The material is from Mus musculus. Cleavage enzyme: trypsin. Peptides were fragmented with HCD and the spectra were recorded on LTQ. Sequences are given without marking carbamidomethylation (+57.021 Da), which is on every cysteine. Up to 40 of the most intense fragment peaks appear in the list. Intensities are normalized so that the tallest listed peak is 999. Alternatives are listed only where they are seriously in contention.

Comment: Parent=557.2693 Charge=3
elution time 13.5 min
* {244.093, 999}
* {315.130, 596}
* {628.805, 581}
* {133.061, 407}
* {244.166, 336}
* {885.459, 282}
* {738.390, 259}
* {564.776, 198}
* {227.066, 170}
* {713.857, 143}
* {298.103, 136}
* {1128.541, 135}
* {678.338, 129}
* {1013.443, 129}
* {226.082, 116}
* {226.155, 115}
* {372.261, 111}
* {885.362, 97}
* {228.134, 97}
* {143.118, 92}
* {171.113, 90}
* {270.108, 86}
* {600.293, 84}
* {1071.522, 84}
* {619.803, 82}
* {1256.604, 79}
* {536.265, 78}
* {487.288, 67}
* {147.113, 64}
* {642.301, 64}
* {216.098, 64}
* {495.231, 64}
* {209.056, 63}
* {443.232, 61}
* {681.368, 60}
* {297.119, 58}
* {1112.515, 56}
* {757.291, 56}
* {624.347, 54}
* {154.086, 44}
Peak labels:
147.11: y1
244.17: y2
372.26: y3
487.29: y4
624.35: y5
681.37: y6
738.39: y7
885.46: y8
443.23: y8^2
1071.52: y10
536.27: y10^2
1128.54: y11
564.78: y11^2
600.29: y12^2
1256.60: y13
628.81: y13^2
678.34: y14^2
713.86: y15^2
244.09: b2
315.13: b3
226.16: y2-18
619.80: y13-18^2
226.08: b2-18
227.07: b2-17
297.12: b3-18
298.10: b3-17
216.10: a2
143.12: internal-AV-28
171.11: internal-AV
228.13: internal-AVG
Proposed peptide: DQAVGAGGEFGGHDKPK
P(correct): 0.99
PTMs: none
Chemical formula: C71H108N22O25
Theoretical neutral mass: 1668.7856 Da
Error: +0.3 ppm
Explained intensity: 84%
Bonds covered: 14 of 16
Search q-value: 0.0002
Species: Mus musculus
Neutral mass: 1668.786 Da
Residues the ladder does not order: D1-Q2, G8-E9